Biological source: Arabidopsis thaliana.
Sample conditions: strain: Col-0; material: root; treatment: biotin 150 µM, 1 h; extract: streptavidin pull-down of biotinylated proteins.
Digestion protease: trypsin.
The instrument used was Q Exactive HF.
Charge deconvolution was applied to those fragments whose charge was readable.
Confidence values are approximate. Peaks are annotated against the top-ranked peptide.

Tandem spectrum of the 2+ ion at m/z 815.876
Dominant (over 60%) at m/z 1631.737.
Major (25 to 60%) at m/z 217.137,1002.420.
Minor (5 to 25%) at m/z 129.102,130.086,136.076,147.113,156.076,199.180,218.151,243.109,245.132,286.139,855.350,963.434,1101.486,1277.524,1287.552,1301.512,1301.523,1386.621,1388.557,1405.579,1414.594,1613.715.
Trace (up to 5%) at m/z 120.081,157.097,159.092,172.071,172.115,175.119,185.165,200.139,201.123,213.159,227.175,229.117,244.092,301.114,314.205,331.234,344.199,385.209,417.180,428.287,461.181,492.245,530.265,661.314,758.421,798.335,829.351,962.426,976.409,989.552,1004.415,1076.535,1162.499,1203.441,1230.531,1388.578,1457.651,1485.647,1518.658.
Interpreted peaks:
- 147.113: y1 +K
- 798.335: y6
- 855.350: y7 +G
- 1002.420: y8 +F
- 1101.486: y9 +V
- 1230.531: y10 +E
- 1287.552: y11 +G
- 1386.621: y12 +V
- 245.132: b2 +MI
- 344.199: b3 +V
- 530.265: b5 +GE
- 129.102: y1-H2O
- 130.086: y1-NH3
- 217.137: a2
- 286.139: internal-VGE
- 385.209: internal-VGEV
- 120.081: imm. F
Candidates:
* MIVGEVFGSC[+57.0215]C[+57.0215]MLK: confident, 99%
PTMs: carbamidomethylation on C10 and carbamidomethylation on C11
Molecular formula: C69H115N17O20S4
Calculated mass: 1629.7387 Da
Bond coverage: 8 of 13
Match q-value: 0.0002